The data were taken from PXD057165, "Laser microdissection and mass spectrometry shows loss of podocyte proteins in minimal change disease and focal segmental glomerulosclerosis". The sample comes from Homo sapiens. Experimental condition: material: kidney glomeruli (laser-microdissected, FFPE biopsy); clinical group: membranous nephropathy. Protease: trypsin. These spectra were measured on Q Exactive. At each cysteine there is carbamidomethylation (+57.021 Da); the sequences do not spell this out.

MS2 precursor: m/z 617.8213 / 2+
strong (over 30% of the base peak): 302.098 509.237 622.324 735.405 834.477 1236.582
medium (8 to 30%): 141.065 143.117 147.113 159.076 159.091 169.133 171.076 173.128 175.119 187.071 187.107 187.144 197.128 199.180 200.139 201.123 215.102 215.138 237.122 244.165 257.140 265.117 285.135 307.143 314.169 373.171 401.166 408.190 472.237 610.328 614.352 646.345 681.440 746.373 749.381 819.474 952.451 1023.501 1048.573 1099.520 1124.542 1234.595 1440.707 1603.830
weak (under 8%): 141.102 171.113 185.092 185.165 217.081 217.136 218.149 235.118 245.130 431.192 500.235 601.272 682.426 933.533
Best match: GEDVVLLTTCK
P(correct): 0.99
Also possible: none
Modified residues: only the fixed ones
Calculated mass: 1233.6275 Da
Matched intensity: 56%
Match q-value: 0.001
Cleavage: one end was not made by the enzyme
Peak identities: y1 (147.11) | a2 (159.08) | b2 (187.07) | internal DV-CO (187.11) | internal LT-CO (187.14) | internal LT-H2O (197.13) | internal DV (215.10) | internal LT (215.14) | b3 (302.10) | y2 (307.14) | internal DVV (314.17) | a4 (373.17) | b4 (401.17) | y3 (408.19) | a5 (472.24) | b5 (500.24) | y4 (509.24) | y5 (622.32) | y6 (735.41) | y7 (834.48) | y8 (933.53) | y9 (1048.57)